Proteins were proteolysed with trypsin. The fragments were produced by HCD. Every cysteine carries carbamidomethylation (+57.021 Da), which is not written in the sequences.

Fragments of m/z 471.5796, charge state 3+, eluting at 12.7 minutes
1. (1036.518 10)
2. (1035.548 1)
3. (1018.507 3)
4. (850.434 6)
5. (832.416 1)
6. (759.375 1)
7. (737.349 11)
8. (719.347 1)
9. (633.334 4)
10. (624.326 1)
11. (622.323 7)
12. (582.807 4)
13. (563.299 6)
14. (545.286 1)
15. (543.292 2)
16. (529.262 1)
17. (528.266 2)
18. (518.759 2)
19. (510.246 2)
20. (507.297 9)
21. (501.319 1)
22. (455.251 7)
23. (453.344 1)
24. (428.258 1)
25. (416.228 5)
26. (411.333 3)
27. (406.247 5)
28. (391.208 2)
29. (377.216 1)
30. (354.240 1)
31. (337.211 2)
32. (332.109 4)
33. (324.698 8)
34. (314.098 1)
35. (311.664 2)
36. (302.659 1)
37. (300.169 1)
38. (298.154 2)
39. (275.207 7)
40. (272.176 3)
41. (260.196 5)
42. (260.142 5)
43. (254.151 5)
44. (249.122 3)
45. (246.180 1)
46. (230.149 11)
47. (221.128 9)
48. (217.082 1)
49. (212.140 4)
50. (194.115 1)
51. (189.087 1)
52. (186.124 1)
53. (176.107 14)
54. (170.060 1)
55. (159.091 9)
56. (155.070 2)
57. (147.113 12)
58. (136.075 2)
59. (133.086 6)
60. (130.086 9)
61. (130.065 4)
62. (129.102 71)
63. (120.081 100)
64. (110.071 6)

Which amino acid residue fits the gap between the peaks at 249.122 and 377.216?
Measured gap 128.094 versus residue mass 128.095: a match to lysine (K).

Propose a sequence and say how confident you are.
- FTKWIN(deam)DTMKK, probability 0.99

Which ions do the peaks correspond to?
120.081 is imm. F | 129.102 is y(1)-H2O | 130.086 is y(1)-NH3 | 147.113 is y(1) | 159.091 is imm. W | 189.087 is DT-CO internal | 212.140 is TK-H2O internal | 217.082 is DT internal | 221.128 is a(2) | 230.149 is TK internal | 249.122 is b(2) | 254.151 is y(4) 2+ | 260.142 is MK internal | 272.176 is WI-CO internal | 275.207 is y(2) | 300.169 is WI internal | 302.659 is y(5)-H2O 2+ | 311.664 is y(5) 2+ | 314.098 is N(deam)DT-H2O internal | 332.109 is N(deam)DT internal | 377.216 is b(3) | 406.247 is y(3) | 416.228 is TKW internal | 507.297 is y(4) | 510.246 is y(8)-NH3 2+ | 518.759 is y(8) 2+ | 543.292 is KWIN(deam) internal | 545.286 is b(4)-H2O | 563.299 is b(4) | 582.807 is y(9) 2+ | 622.323 is y(5) | 624.326 is y(10)-H2O 2+ | 633.334 is y(10) 2+ | 719.347 is y(6)-H2O | 737.349 is y(6) | 832.416 is y(7)-H2O | 850.434 is y(7) | 1018.507 is y(8)-H2O | 1036.518 is y(8)

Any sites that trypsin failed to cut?
2, C-terminal to K3 and K10.

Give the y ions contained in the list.
y1, y2, y3, y4, y5, y6, y7, y8, y9 and y10.

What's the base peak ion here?
m/z 120.081 corresponds to imm. F, i.e. the immonium ion of phenylalanine.